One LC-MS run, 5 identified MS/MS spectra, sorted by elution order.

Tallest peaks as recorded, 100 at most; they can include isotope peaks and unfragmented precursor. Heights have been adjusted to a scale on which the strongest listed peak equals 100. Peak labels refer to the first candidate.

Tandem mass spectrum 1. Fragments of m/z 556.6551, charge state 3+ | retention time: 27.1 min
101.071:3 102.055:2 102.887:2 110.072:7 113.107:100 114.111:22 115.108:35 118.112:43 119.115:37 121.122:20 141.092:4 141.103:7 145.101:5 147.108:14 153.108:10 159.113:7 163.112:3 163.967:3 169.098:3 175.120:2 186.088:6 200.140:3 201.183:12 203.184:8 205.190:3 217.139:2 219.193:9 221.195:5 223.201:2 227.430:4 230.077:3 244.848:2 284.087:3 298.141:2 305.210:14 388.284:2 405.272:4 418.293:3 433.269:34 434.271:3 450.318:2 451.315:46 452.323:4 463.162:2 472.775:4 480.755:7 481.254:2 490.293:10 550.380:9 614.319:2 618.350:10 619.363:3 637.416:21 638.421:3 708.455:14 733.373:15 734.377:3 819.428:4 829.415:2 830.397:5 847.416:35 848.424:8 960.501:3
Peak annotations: [(451.315, "y1"), (550.380, "y2"), (637.416, "y3"), (708.455, "y4"), (433.269, "b1"), (490.293, "b2"), (618.350, "b3"), (733.373, "b4"), (847.416, "b5"), (960.501, "b6"), (829.415, "b5-18"), (830.397, "b5-17"), (405.272, "a1"), (186.088, "internal GQ"), (230.077, "internal DN"), (101.071, "immonium Q"), (305.210, "intact tag"), (113.107, "reporter"), (114.111, "reporter"), (115.108, "reporter"), (118.112, "reporter"), (119.115, "reporter"), (121.122, "reporter"), (434.271, "b1 M+1"), (638.421, "y3 M+1"), (734.377, "b4 M+1"), (848.424, "b5 M+1")]
Potential peptides:
1. [+304.2054]-QGQDNLASVK[+304.2054]	99%
Monoisotopic mass: 1666.9464 Da
Error: -1.7 ppm
Bond coverage: 9 of 9
Order not shown by the fragments: none

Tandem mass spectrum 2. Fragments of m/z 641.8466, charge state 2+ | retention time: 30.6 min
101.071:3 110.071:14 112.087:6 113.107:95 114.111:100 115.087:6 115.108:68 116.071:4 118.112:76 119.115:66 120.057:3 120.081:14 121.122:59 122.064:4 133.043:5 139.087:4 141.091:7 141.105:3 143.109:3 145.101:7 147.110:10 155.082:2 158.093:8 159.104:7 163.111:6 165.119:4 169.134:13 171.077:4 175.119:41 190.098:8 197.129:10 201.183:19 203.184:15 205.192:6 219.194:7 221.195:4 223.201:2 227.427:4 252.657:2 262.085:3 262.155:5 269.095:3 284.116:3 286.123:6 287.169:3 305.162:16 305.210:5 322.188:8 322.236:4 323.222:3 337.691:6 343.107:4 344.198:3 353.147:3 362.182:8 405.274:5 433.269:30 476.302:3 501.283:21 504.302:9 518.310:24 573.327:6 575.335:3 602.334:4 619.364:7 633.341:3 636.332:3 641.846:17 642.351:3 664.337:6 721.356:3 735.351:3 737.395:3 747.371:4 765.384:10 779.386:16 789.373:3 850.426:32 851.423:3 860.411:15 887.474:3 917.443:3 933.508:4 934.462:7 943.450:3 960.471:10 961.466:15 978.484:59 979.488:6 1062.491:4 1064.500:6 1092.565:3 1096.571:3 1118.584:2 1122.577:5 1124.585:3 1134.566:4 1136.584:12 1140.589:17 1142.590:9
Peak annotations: [(175.119, "y1"), (322.188, "y2"), (518.310, "y4"), (619.364, "y5"), (779.386, "y6"), (850.426, "y7"), (433.269, "b1"), (504.302, "b2"), (664.337, "b3"), (765.384, "b4"), (158.093, "y1-17"), (305.162, "y2-17"), (501.283, "y4-17"), (602.334, "y5-17"), (747.371, "b4-18"), (405.274, "a1"), (737.395, "a4"), (633.341, "p-17^2"), (641.846, "p^2"), (344.198, "internal PVF"), (101.071, "immonium Q"), (112.087, "immonium R-17"), (133.043, "immonium C(cam)"), (305.210, "intact tag"), (113.107, "reporter"), (114.111, "reporter"), (115.108, "reporter"), (118.112, "reporter"), (119.115, "reporter"), (121.122, "reporter"), (642.351, "p^2 M+1"), (851.423, "y7 M+1")]
Potential peptides:
1. [+304.2054]-QAC[+57.0215]TPVFR	99%
Monoisotopic mass: 1281.6806 Da
Error: -1.6 ppm
Bond coverage: 6 of 7
Protein match: Serine hydroxymethyltransferase (SHMT2, A0A452DPN1)
Order not shown by the fragments: P5-V6

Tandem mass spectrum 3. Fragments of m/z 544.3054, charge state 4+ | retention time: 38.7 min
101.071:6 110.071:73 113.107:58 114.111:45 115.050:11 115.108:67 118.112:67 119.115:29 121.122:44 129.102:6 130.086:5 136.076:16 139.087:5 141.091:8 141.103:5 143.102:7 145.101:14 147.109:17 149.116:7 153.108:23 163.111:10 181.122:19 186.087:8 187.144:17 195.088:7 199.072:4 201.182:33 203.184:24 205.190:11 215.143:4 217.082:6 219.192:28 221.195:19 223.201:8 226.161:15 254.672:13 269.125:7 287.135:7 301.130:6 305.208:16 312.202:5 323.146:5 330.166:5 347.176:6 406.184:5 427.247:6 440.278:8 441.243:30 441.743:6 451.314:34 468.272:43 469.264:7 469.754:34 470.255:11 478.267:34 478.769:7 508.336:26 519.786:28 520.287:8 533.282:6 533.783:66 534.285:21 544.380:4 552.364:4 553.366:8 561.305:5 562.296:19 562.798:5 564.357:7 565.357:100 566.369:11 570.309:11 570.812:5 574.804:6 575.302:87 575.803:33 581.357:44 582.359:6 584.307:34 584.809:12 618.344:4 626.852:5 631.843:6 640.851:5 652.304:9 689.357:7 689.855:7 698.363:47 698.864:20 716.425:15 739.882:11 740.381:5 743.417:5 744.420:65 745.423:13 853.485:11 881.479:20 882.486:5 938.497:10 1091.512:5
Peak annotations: [(451.314, "y1"), (226.161, "y1^2"), (508.336, "y2"), (254.672, "y2^2"), (565.357, "y3"), (468.272, "b1"), (581.357, "b2"), (744.420, "b3"), (881.479, "b4"), (441.243, "b4^2"), (938.497, "b5"), (469.754, "b5^2"), (533.783, "b6^2"), (584.307, "b7^2"), (640.851, "b8^2"), (698.363, "b9^2"), (575.302, "b7-18^2"), (631.843, "b8-18^2"), (689.357, "b9-18^2"), (689.855, "b9-17^2"), (739.882, "b10-18^2"), (440.278, "a1"), (553.366, "a2"), (716.425, "a3"), (853.485, "a4"), (115.050, "internal GG"), (186.087, "internal GQ"), (195.088, "internal HG"), (199.072, "internal DT-18"), (217.082, "internal DT"), (269.125, "internal GQT-18"), (287.135, "internal GQT"), (301.130, "internal YH"), (323.146, "internal HGQ"), (330.166, "internal TLD"), (101.071, "immonium Q"), (110.071, "immonium H"), (136.076, "immonium Y"), (305.208, "intact tag"), (113.107, "reporter"), (114.111, "reporter"), (115.108, "reporter"), (118.112, "reporter"), (119.115, "reporter"), (121.122, "reporter"), (441.743, "b4^2 M+1"), (470.255, "b5^2 M+1"), (534.285, "b6^2 M+1"), (575.803, "b7-18^2 M+1"), (582.359, "b2 M+1"), (584.809, "b7^2 M+1"), (698.864, "b9^2 M+1"), (740.381, "b10-18^2 M+1"), (745.423, "b3 M+1"), (882.486, "b4 M+1")]
Potential peptides:
1. [+304.2054]-YLYHGQTLDTLGGK[+304.2054]	99%
Monoisotopic mass: 2173.1993 Da
Error: -3.1 ppm
Bond coverage: 12 of 13
Protein match: Transforming growth factor-beta-induced protein ig-h3 (TGFBI, A0A452DR78)
Order not shown by the fragments: T10-L11

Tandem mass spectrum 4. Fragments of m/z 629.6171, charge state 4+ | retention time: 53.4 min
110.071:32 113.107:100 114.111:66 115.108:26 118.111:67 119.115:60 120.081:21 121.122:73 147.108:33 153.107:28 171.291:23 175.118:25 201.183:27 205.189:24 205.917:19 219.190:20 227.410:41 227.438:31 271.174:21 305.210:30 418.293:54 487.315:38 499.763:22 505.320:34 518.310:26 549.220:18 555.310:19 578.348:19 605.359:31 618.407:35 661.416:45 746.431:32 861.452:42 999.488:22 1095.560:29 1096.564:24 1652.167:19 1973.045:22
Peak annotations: [(175.118, "y1"), (518.310, "y4"), (746.431, "y6"), (861.452, "y7"), (499.763, "y8^2"), (1095.560, "y9"), (418.293, "b1"), (505.320, "b2"), (618.407, "b3"), (661.416, "b7^2"), (271.174, "y2-17"), (487.315, "b2-18"), (110.071, "immonium H"), (305.210, "intact tag"), (113.107, "reporter"), (114.111, "reporter"), (115.108, "reporter"), (118.111, "reporter"), (119.115, "reporter"), (121.122, "reporter"), (1096.564, "y9 M+1")]
Potential peptides:
1. [+304.2054]-LSLVGDK[+304.2054]VPHDLDMVLR	99%
Monoisotopic mass: 2514.4453 Da
Error: -2.4 ppm
Bond coverage: 10 of 16
Order not shown by the fragments: V4-K7, L12-D13, M14-L16

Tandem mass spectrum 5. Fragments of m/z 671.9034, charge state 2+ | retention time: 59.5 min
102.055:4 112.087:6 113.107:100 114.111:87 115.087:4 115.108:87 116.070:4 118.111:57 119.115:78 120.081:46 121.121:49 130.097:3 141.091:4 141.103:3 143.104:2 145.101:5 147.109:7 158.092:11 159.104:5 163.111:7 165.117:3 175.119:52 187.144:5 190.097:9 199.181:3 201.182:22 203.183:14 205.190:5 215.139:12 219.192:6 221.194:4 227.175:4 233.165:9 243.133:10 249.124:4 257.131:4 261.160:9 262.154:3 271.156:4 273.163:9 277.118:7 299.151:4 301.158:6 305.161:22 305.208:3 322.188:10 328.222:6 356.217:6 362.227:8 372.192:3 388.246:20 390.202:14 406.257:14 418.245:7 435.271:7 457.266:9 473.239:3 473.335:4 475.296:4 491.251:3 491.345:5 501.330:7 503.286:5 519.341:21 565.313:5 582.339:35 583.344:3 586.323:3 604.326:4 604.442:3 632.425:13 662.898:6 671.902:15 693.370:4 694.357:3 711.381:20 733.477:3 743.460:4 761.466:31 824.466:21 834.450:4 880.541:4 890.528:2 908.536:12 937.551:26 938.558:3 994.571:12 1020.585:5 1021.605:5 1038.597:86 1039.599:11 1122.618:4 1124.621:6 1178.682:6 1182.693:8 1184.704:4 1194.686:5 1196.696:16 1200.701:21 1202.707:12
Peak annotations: [(175.119, "y1"), (322.188, "y2"), (435.271, "y3"), (582.339, "y4"), (711.381, "y5"), (824.466, "y6"), (937.551, "y7"), (406.257, "b1"), (519.341, "b2"), (632.425, "b3"), (761.466, "b4"), (908.536, "b5"), (158.092, "y1-17"), (305.161, "y2-17"), (418.245, "y3-17"), (565.313, "y4-17"), (693.370, "y5-18"), (694.357, "y5-17"), (501.330, "b2-18"), (743.460, "b4-18"), (890.528, "b5-18"), (491.345, "a2"), (604.442, "a3"), (733.477, "a4"), (880.541, "a5"), (662.898, "p-18^2"), (671.902, "p^2"), (199.181, "internal LI-28"), (215.139, "internal IE-28"), (227.175, "internal LI"), (233.165, "internal FL-28"), (243.133, "internal IE"), (249.124, "internal EF-28"), (261.160, "internal FL"), (277.118, "internal EF"), (356.217, "internal LIE"), (372.192, "internal IEF-18"), (390.202, "internal IEF"), (503.286, "internal LIEF"), (102.055, "immonium E"), (112.087, "immonium R-17"), (113.107, "reporter"), (114.111, "reporter"), (115.108, "reporter"), (118.111, "reporter"), (119.115, "reporter"), (121.121, "reporter"), (583.344, "y4 M+1"), (938.558, "y7 M+1")]
Potential peptides:
1. [+304.2054]-TLIEFLFR	99%
Monoisotopic mass: 1341.7963 Da
Error: -3.0 ppm
Bond coverage: 7 of 7
Order not shown by the fragments: none

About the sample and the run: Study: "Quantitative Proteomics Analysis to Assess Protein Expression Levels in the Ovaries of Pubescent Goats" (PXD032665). Material from Capra hircus was analysed. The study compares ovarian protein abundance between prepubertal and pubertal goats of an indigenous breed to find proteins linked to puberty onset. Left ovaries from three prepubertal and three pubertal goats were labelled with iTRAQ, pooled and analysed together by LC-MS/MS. Experimental condition: strain: Anhui white goat; material: ovary; itraq mix: prepubertal and pubertal ovaries. The sample was digested using trypsin. Data were collected on Q Exactive HF.